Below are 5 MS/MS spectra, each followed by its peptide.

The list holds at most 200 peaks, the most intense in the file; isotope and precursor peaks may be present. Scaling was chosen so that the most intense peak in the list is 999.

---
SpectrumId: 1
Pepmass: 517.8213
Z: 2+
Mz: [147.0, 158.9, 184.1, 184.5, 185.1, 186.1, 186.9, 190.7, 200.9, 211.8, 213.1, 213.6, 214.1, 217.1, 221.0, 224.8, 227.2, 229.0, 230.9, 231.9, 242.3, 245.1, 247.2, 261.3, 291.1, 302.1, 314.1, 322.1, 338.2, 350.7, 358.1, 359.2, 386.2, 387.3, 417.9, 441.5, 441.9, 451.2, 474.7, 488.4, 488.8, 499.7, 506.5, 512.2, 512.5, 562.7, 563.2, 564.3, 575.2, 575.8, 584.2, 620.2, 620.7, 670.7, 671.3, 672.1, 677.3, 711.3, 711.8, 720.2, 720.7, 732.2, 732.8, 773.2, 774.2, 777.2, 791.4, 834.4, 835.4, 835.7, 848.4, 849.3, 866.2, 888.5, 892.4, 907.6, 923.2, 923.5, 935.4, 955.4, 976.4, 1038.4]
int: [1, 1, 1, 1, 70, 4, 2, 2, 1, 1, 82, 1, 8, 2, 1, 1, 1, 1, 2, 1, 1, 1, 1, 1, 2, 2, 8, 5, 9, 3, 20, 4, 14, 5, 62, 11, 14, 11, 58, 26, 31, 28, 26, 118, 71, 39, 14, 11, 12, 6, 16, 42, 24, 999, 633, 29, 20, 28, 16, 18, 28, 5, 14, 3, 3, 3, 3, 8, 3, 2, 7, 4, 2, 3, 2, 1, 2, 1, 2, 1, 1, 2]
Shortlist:
1) SLHLLIPNK: 90%
Annotated peaks:
| m/z | ion |
|---|---|
| 358.1 | y3 |
| 359.2 | y3 isotope |
| 417.9 | y7(2+) |

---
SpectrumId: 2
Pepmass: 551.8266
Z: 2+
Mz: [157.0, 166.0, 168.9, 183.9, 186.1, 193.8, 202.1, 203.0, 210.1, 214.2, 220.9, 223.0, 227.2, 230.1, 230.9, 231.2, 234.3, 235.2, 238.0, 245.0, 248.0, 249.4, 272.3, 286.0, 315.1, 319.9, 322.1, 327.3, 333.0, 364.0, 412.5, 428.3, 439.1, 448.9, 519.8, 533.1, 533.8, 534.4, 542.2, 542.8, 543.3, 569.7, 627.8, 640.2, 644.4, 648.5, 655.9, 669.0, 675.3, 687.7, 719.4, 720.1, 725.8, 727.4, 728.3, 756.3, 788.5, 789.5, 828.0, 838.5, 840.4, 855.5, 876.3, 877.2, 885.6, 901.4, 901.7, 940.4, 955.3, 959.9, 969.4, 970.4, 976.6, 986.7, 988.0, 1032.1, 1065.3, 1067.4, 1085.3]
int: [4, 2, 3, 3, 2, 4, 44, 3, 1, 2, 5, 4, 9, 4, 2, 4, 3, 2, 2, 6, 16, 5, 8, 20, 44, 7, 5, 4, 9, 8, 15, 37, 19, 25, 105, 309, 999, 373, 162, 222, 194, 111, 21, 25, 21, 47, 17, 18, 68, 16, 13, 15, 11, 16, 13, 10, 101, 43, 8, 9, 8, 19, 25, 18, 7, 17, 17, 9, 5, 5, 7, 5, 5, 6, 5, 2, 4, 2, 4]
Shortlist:
1) SNILLNSLTK: 99%
Annotated peaks:
| m/z | ion |
|---|---|
| 202.1 | b2 |
| 315.1 | b3 |
| 428.3 | b4 |
| 542.8 | p-H2O(2+) |
| 675.3 | y6 |
| 788.5 | y7 |
| 789.5 | y7 isotope |

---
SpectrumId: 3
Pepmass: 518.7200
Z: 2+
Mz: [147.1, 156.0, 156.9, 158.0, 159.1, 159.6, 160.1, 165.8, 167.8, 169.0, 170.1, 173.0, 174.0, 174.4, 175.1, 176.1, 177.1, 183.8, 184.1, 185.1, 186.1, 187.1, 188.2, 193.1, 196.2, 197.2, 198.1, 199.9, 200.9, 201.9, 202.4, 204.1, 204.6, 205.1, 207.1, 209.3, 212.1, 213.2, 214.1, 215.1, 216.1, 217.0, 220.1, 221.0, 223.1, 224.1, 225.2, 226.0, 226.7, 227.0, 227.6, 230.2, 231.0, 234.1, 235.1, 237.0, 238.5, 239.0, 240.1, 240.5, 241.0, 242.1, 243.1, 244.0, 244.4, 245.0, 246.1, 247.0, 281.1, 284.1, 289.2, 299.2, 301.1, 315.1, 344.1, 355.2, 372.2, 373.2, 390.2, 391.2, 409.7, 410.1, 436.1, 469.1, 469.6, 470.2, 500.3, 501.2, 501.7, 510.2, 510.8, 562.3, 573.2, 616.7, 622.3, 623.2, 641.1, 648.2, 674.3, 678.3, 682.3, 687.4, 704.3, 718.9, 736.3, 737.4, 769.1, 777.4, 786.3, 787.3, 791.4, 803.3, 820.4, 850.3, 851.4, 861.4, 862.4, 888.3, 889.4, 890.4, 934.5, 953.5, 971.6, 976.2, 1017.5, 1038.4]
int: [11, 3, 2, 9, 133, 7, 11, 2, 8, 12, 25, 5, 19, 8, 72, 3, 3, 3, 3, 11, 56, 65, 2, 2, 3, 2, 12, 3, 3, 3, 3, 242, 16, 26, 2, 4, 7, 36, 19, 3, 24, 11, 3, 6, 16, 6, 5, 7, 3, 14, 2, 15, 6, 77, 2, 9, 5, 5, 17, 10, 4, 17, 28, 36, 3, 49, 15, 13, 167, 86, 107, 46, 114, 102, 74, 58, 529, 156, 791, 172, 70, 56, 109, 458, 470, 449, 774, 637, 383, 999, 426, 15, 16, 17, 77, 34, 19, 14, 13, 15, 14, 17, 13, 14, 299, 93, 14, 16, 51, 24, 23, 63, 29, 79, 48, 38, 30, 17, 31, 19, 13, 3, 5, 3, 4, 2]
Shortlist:
1) WNNGSDESK: 99%
Annotated peaks:
| m/z | ion |
|---|---|
| 216.1 | y2-H2O |
| 234.1 | y2 |
| 284.1 | b2-NH3 |
| 301.1 | b2 |
| 622.3 | y6 |
| 623.2 | y6 isotope |
| 736.3 | y7 |
| 737.4 | y7 isotope |
| 786.3 | b7-NH3 |
| 787.3 | b7-NH3 isotope |
| 803.3 | b7 |
| 850.3 | y8 |
| 851.4 | y8 isotope |

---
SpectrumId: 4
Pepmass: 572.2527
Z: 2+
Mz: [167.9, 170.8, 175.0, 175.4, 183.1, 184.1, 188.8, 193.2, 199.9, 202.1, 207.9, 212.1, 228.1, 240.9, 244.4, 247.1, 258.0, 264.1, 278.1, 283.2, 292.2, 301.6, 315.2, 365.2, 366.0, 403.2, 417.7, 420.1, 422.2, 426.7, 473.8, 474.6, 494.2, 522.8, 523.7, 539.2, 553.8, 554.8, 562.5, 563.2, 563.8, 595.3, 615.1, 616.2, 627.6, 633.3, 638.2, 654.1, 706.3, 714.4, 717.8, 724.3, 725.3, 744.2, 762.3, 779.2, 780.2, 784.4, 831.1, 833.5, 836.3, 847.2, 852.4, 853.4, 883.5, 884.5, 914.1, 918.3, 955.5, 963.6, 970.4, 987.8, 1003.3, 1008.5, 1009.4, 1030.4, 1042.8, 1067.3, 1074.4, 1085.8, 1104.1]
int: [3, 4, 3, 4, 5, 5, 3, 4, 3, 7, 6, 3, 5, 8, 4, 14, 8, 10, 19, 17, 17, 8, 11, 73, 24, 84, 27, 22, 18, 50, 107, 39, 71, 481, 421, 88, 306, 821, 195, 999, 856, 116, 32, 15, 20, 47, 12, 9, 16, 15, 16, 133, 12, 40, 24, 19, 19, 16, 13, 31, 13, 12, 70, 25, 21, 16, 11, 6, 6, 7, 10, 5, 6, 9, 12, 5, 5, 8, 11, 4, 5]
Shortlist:
1) QYQETESMK: 99%
Annotated peaks:
| m/z | ion |
|---|---|
| 365.2 | y3 |
| 366.0 | y3 isotope |
| 403.2 | b3-NH3 |
| 417.7 | y7-H2O(2+) |
| 420.1 | b3 |
| 426.7 | y7(2+) |
| 494.2 | y4 |
| 563.2 | p-H2O(2+) |
| 595.3 | y5 |
| 633.3 | b5-NH3 |
| 724.3 | y6 |
| 725.3 | y6 isotope |
| 762.3 | b6-NH3 |
| 852.4 | y7 |
| 853.4 | y7 isotope |

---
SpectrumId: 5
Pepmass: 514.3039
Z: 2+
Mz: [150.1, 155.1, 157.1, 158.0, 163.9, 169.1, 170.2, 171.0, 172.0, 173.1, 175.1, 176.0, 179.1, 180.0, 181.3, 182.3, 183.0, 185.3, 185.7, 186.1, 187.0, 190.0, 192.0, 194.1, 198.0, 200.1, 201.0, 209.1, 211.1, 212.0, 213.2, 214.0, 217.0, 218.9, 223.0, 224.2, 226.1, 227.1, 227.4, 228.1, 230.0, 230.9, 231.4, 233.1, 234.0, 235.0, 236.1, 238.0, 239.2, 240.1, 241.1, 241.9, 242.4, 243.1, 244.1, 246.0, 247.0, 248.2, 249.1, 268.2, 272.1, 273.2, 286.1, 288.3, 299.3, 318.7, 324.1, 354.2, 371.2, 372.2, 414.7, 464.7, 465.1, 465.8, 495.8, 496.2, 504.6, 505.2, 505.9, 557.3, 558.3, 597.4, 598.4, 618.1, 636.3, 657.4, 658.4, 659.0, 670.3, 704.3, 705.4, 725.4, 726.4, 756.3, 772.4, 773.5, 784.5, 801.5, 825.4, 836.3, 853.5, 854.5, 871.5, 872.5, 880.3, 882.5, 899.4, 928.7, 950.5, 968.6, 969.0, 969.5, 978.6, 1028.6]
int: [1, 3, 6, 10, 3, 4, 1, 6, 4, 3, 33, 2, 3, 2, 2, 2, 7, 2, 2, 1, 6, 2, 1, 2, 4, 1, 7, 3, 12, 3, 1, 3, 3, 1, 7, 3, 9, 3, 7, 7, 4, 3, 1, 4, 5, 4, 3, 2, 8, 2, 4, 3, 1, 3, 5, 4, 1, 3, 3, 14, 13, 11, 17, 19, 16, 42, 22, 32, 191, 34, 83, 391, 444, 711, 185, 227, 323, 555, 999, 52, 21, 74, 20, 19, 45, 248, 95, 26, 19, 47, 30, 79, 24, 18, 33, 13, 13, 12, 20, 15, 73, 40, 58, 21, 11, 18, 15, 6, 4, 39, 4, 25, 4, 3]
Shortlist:
1) RVDIIQQR: 99%
Annotated peaks:
| m/z | ion |
|---|---|
| 175.1 | y1 |
| 354.2 | b3-NH3 |
| 371.2 | b3 |
| 372.2 | b3 isotope |
| 505.2 | p-H2O(2+) |
| 597.4 | b5 |
| 598.4 | b5 isotope |
| 657.4 | y5 |
| 658.4 | y5 isotope |
| 725.4 | b6 |
| 726.4 | b6 isotope |
| 772.4 | y6 |
| 773.5 | y6 isotope |
| 871.5 | y7 |
| 872.5 | y7 isotope |

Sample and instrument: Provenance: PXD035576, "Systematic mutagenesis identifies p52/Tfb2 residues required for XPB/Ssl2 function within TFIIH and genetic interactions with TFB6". Origin (species): Saccharomyces cerevisiae. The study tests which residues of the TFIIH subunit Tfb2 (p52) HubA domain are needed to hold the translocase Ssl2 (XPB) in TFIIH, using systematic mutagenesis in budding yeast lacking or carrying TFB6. Rad3-protein A IgG-Dynabead pull-down from whole-cell extract, TEV elution, S-Trap trypsin digestion; Easy nLC1000 C18 nano-LC, 60 min gradient; Orbitrap Eclipse DDA with ion-trap CID MS2; MaxQuant label-free iBAQ. The enzyme used for digestion was trypsin. These spectra were measured on Orbitrap Eclipse. Fragment masses are of low resolution, good to about 0.5 m/z.